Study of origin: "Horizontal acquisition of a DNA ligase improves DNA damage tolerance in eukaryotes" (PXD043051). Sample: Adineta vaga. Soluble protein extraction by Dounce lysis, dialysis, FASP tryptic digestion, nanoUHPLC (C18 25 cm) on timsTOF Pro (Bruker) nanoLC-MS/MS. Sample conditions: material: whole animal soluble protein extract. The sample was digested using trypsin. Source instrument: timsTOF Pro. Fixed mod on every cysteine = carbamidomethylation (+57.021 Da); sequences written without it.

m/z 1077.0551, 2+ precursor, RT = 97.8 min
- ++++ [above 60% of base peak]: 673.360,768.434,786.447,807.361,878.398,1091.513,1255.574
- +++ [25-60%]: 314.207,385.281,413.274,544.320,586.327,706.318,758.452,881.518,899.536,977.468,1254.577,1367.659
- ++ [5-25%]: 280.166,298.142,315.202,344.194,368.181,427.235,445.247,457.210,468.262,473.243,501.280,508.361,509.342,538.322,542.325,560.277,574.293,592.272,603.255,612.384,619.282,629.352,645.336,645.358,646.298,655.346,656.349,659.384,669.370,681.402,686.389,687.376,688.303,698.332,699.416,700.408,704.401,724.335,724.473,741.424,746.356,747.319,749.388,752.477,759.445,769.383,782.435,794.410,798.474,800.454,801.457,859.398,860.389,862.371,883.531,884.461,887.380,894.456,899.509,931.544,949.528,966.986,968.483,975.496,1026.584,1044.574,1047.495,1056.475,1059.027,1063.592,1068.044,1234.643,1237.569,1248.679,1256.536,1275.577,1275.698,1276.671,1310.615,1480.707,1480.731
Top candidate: TVLVMELIYNVATSHGGYSV (0.99)
Modifications: none; Monoisotopic mass: 2152.0874 Da; Observed mass: 2152.096 Da; Residues whose order the peaks leave open: T1-L3, H15-G17, Y18-V20
Marked peaks: y3 (368.181); y6 (619.282); y7 (706.318); y8 (807.361); y9 (878.398); y10 (977.468); y11 (1091.513); y12 (1254.577); y13 (1367.659); y14 (1480.731); b3 (314.207); b4 (413.274); b5 (544.320); b6 (673.360); b7 (786.447); b8 (899.536); b11 (1275.698); y7-H2O (688.303); y9-H2O (860.389); y18-NH3^2 (968.483); b6-H2O (655.346); b7-H2O (768.434); b8-H2O (881.518); b9-H2O (1044.574); b17-H2O^2 (884.461); a4 (385.281); a7 (758.452); parent-H2O^2 (1068.044); int. LVME (473.243); y12+i (1255.574)